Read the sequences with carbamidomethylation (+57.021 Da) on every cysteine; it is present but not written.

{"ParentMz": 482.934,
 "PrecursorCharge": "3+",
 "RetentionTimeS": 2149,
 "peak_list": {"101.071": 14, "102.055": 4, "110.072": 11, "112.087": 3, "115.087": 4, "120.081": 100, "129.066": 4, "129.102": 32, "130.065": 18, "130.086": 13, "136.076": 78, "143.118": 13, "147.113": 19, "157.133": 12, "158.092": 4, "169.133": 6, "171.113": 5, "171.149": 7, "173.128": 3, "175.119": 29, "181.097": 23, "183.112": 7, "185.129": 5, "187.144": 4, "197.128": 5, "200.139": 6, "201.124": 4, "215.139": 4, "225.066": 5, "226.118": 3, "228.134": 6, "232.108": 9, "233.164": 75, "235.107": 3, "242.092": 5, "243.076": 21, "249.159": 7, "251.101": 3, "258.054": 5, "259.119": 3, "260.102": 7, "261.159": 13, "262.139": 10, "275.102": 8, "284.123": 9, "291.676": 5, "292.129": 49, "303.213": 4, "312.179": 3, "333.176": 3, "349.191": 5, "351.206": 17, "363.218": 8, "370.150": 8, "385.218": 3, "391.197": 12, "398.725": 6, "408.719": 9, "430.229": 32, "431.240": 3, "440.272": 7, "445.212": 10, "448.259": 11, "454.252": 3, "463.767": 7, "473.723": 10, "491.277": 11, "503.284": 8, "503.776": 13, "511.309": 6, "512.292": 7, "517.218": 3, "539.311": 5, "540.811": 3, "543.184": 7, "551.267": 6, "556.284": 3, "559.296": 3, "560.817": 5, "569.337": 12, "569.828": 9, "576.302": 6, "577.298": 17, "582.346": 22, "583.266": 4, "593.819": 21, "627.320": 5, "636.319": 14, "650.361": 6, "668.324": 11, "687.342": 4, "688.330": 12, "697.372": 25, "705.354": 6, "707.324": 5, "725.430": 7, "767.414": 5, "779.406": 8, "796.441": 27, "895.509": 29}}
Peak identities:
147.11  y1
303.21  y2
440.27  y3
511.31  y4
582.35  y5
291.68  y5²⁺
697.37  y6
349.19  y6²⁺
796.44  y7
398.73  y7²⁺
895.51  y8
448.26  y8²⁺
512.29  y9²⁺
593.82  y10²⁺
650.36  y11²⁺
261.16  b2
129.10  y1-H2O
130.09  y1-NH3
503.28  y9-H2O²⁺
503.78  y9-NH3²⁺
233.16  a2
200.14  int. QV-CO
228.13  int. QV
292.13  int. YQ
391.20  int. YQV
101.07  imm(Q)
110.07  imm(H)
112.09  imm(R-NH3)
120.08  imm(F)
136.08  imm(Y)
Candidate: FIYQVVDAAHRK (firm, 99%)
Molecular formula: C67H103N19O17
Calculated mass: 1445.7779 Da
Measured neutral mass: 1445.780 Da
Order not shown by the fragments: none

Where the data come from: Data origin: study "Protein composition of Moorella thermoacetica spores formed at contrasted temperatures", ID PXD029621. The biological material was derived from Moorella thermoacetica ATCC 39073. Sample details: strain: ATCC 39073; material: spores; treatment: sporulation at 55 °C; medium: meat liver agar; extract: total spore protein extract. Proteins were proteolysed with trypsin. Instrument: Exactive Plus (fragmentation by HCD).